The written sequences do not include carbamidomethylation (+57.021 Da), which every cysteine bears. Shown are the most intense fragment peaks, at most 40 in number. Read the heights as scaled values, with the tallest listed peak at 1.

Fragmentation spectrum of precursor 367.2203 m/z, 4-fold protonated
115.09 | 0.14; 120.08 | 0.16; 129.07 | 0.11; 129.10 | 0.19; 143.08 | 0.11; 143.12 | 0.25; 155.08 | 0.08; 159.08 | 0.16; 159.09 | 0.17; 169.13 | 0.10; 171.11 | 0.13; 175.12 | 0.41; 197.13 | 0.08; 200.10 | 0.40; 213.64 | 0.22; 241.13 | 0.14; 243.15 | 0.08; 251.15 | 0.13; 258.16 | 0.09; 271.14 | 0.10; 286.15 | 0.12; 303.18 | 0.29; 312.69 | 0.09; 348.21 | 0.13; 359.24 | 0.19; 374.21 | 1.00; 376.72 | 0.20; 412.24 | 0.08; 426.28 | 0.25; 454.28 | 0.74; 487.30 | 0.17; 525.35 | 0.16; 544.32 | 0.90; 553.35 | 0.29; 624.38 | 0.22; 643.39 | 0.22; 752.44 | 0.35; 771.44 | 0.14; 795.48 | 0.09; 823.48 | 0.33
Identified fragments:
y1 +R: 175.12
y2 +Q: 303.18
y3 +A: 374.21
y4 +L: 487.30
y5 +G: 544.32
y6 +V: 643.39
y8 +GA: 771.44
b2 +TR: 258.16
b4 +PV: 454.28
b5 +V: 553.35
b6 +A: 624.38
b6 2+: 312.69
b7 2+ +A: 348.21
b8 +G: 752.44
b8 2+: 376.72
b9 +A: 823.48
b9 2+: 412.24
y2-NH3: 286.15
b2-NH3: 241.13
a4: 426.28
a5: 525.35
a9: 795.48
int AA-CO: 115.09
int AG: 129.07
int AA: 143.08
int VA-CO: 143.12
int PV-CO: 169.13
int VA: 171.11
int PV: 197.13
int AQ: 200.10
int AAGA: 271.14
Likeliest peptide: TRPVVAAGAVGLAQR
Match probability: 99%
Modified residues: none
Molecular formula: C63H112N22O18
Calculated mass: 1464.8525 Da
Taxon: Homo sapiens
Order taken from the database: T1-R2, P3-V4

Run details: Organism(s): Homo sapiens. The sample: material: ejaculated spermatozoa. Cleaved with trypsin. Peptides were fragmented with HCD.